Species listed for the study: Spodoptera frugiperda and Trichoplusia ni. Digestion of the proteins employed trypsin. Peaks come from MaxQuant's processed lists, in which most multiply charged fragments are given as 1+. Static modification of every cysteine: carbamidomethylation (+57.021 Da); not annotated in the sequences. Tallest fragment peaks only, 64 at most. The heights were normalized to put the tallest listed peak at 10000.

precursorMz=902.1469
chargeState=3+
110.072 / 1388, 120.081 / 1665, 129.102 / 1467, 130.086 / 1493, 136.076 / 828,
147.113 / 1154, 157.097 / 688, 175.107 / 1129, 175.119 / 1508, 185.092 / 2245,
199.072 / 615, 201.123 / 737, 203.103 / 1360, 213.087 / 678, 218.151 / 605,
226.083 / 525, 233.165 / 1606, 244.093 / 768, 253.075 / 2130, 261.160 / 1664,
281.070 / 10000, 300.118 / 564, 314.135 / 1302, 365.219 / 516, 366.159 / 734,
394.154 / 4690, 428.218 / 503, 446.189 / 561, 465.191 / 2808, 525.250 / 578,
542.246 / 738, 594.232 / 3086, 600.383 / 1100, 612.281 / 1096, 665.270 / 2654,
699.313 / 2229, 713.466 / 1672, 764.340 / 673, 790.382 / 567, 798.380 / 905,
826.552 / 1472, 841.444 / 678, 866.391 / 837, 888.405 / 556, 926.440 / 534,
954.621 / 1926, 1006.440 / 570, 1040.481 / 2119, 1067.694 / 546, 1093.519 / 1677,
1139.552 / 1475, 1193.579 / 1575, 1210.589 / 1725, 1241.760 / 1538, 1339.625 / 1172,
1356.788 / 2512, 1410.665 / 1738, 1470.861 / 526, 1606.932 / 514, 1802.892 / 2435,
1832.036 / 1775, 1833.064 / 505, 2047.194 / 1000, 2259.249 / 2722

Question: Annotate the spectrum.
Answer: 175.12 = y1 +R, 600.38 = y5, 713.47 = y6 +L, 826.55 = y7 +L, 1067.69 = y9 +IQ, 1241.76 = y11 +SS, 1356.79 = y12 +D, 1606.93 = y14 +HI, 1832.04 = y16 +PQ, 2259.25 = y20, 203.10 = b2 +TT, 446.19 = b4 +EN, 185.09 = b2-H2O, 314.14 = b3-H2O, 175.11 = a2, 300.12 = int PDS, 428.22 = int PDSK, 110.07 = imm. H

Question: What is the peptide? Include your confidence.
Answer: TTENPDSKPQHIDSSIQLLNVVLR 0.99

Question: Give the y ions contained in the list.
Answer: y1, y5, y6, y7, y9, y11, y12, y14, y16 and y20.